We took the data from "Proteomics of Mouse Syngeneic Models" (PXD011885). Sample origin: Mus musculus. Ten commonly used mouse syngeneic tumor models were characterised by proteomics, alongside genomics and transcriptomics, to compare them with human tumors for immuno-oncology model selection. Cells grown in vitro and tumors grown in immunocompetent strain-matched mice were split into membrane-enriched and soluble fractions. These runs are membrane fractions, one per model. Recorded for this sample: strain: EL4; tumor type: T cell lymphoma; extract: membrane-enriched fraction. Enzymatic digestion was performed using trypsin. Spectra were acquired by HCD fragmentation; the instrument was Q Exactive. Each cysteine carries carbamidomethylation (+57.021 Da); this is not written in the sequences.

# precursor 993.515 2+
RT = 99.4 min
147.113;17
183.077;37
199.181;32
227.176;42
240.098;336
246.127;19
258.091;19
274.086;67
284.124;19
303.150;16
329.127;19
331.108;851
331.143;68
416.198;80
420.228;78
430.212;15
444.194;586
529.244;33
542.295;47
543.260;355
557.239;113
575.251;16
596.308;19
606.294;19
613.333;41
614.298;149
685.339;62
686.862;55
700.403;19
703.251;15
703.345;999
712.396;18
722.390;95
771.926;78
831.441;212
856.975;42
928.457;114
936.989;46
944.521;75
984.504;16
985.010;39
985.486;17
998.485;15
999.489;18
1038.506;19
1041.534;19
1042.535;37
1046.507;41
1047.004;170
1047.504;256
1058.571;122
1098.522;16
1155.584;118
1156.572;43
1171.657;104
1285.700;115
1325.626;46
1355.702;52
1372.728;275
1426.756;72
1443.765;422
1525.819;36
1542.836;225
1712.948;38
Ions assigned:
* 147.113 = y(1)+
* 420.228 = y(3)+
* 606.294 = y(5)+
* 703.345 = y(6)+
* 831.441 = y(7)+
* 944.521 = y(8)+
* 1058.571 = y(9)+
* 1171.657 = y(10)+
* 1285.700 = y(11)+
* 1372.728 = y(12)+
* 686.862 = y(12)++
* 1443.765 = y(13)+
* 722.390 = y(13)++
* 1542.836 = y(14)+
* 771.926 = y(14)++
* 1712.948 = y(16)+
* 856.975 = y(16)++
* 936.989 = y(17)++
* 274.086 = b(2)+
* 331.108 = b(3)+
* 444.194 = b(4)+
* 543.260 = b(5)+
* 614.298 = b(6)+
* 928.457 = b(9)+
* 1155.584 = b(11)+
* 685.339 = y(6)-H2O+
* 1041.534 = y(9)-NH3+
* 1355.702 = y(12)-NH3+
* 1525.819 = y(14)-NH3+
* 416.198 = a(4)+
* 984.504 = p-H2O++
* 284.124 = internal PGE
* 331.143 = internal CGL
* 430.212 = internal CGLV
* 557.239 = internal PGECL
Peptide: [+42.0106]-ACGLVASNLNLKPGECLK, probability 99%
Modified residues: acetylation on the N-terminus; Formula: C84H144N24O27S2; Calculated mass: 1985.0074 Da; Intensity explained: 79%; Bonds covered: 15 of 17; Protein match: Galectin-1 (Lgals1, P16045); Location: 2-19; Taxon: Mus musculus; Precursor neutral mass: 1985.015 Da